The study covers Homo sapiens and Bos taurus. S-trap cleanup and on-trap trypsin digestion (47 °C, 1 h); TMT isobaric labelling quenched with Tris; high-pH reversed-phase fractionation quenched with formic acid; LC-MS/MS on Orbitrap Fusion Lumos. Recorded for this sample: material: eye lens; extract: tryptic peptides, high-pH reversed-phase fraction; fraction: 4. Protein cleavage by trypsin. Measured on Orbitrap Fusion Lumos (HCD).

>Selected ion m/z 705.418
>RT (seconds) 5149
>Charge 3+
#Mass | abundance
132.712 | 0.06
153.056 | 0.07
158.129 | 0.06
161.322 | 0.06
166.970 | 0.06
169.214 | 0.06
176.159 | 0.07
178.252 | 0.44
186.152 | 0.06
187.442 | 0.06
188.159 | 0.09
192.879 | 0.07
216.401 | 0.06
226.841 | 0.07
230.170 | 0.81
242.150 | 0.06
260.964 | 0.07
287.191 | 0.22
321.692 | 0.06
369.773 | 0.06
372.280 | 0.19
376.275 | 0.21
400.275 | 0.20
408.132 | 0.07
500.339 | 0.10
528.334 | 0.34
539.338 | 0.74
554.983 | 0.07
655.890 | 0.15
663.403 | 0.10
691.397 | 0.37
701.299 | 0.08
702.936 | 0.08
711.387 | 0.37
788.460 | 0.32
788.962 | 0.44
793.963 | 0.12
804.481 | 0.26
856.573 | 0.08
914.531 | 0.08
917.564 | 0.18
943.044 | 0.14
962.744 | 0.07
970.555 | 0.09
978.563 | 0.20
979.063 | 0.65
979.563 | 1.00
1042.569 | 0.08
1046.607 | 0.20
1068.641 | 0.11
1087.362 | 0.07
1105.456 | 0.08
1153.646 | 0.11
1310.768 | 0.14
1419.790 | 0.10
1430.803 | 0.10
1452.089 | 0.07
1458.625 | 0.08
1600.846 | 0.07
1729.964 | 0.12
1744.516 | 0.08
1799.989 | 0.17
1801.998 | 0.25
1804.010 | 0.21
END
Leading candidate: [TMT6plex]-GLQYLLEK[TMT6plex]GDYK[TMT6plex] (confidence 0.99)
Calculated monoisotopic mass: 2113.2392 Da; Explained intensity: 50%; Backbone bonds with an ion: 10 of 11; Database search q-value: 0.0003; Neutral mass: 2113.232 Da; Residues the ladder does not order: G9-D10
Marked peaks: 376.275 [y1 +K[TMT6plex]], 539.338 [y2 +Y], 711.387 [y4 +GD], 1068.641 [y5 +K[TMT6plex]], 1310.768 [y7 +LE], 655.890 [y7(2+)], 793.963 [y9(2+) +YL], 914.531 [y11(2+) +LQ], 287.191 [b1 +[TMT6plex]-G], 400.275 [b2 +L], 528.334 [b3 +Q], 691.397 [b4 +Y], 804.481 [b5 +L], 917.564 [b6 +L], 1046.607 [b7 +E], 788.460 [b10(2+) +K[TMT6plex]GD], 372.280 [a2], 500.339 [a3], 663.403 [a4], 230.170 [tag ion], 788.962 [b10(2+)+i]